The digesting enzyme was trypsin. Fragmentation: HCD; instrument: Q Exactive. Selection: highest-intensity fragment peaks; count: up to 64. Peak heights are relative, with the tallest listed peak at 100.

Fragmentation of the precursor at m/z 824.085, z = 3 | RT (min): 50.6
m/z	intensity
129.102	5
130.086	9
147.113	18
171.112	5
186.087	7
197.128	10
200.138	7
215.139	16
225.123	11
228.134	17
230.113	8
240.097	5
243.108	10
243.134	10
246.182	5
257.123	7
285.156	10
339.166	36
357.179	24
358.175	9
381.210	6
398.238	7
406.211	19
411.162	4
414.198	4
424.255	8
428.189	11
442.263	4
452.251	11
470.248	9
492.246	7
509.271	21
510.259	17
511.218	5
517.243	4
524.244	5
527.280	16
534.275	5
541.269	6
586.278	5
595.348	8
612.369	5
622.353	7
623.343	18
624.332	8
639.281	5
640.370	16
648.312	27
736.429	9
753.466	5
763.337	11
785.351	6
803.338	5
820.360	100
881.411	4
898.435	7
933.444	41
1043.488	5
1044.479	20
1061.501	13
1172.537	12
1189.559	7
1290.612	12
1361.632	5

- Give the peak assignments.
  147.113 is y1 +K, 246.182 is y2 +V, 406.211 is y3 +C(cam), 534.275 is y4 +Q, 648.312 is y5 +N, 763.337 is y6 +D, 820.360 is y7 +G, 933.444 is y8 +I, 1061.501 is y9 +Q, 1189.559 is y10 +Q, 1290.612 is y11 +T, 1361.632 is y12 +A, 243.134 is b2 +EL, 357.179 is b3 +N, 527.280 is b5 +LG, 640.370 is b6 +I, 129.102 is y1-H2O, 130.086 is y1-NH3, 517.243 is y4-NH3, 803.338 is y7-NH3, 1043.488 is y9-H2O, 1044.479 is y9-NH3, 1172.537 is y10-NH3, 586.278 is y10-H2O²⁺, 225.123 is b2-H2O, 339.166 is b3-H2O, 452.251 is b4-H2O, 509.271 is b5-H2O, 510.259 is b5-NH3, 622.353 is b6-H2O, 623.343 is b6-NH3, 736.429 is b7-NH3, 215.139 is a2, 612.369 is a6, 171.112 is int LG, 186.087 is int GQ, 200.138 is int LN-CO, 228.134 is int LN, 230.113 is int TQ, 243.108 is int QN, 257.123 is int QQ, 285.156 is int NLG, 398.238 is int LNLG, 414.198 is int QIGD

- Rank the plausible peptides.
    ELNLGILGGQNATQQIGDNQC(cam)VK (99%)

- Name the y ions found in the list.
  y1, y2, y3, y4, y5, y6, y7, y8, y9, y10, y11 and y12.

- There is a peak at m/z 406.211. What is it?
  At m/z 406.211 the ion is y3, which denotes the last 3 residues (CVK), charge 1+.

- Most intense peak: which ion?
  m/z 820.360 is y7: the last 7 residues (GDNQCVK), charge 1+.

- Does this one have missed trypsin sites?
  It has none.